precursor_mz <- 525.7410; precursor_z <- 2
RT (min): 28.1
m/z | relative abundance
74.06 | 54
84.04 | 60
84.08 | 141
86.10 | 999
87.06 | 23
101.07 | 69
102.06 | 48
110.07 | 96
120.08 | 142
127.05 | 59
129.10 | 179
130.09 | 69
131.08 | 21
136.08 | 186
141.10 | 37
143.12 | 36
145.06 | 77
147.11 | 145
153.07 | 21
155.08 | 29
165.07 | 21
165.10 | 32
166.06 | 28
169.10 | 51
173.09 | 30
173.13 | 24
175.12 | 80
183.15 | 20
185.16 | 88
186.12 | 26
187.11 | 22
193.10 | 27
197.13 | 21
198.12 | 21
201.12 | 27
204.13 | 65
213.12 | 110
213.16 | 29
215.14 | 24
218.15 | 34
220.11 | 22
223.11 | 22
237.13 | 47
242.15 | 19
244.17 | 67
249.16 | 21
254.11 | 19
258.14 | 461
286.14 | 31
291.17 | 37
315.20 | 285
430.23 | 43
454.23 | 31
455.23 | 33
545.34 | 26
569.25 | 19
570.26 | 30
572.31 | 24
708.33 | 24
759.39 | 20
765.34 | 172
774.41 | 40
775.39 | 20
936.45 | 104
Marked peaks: 147.11 y1 +K | 218.15 y2 +A | 315.20 y3 +P | 430.23 y4 +D | 765.34 y7 +GYD | 286.14 b2 +(cam)-DI | 129.10 y1-H2O | 130.09 y1-NH3 | 201.12 y2-NH3 | 145.06 a1 | 258.14 a2 | 141.10 int. PA-CO | 169.10 int. PA | 84.08 K-NH3 immonium | 86.10 L/I immonium | 136.08 Y immonium
Call: (cam)-DIGYDDPAK 0.60 or D(cam)IGYDDPAK 0.10

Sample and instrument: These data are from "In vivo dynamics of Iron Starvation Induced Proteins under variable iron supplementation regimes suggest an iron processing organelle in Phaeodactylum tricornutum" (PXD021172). Taxon: Phaeodactylum tricornutum. The study follows the in vivo localisation of fluorescently tagged iron starvation induced proteins in the diatom Phaeodactylum tricornutum under different iron sources and iron status. A global proteomic analysis compared iron-deficient cells with iron-deficient cells exposed to the siderophore-analogue gallium-desferrichrome (Ga(III)-DFCH) to identify cellular responses to siderophores. Recorded for this sample: material: cells. The proteins were cleaved with trypsin. What were the spectra measured on? Q Exactive Plus.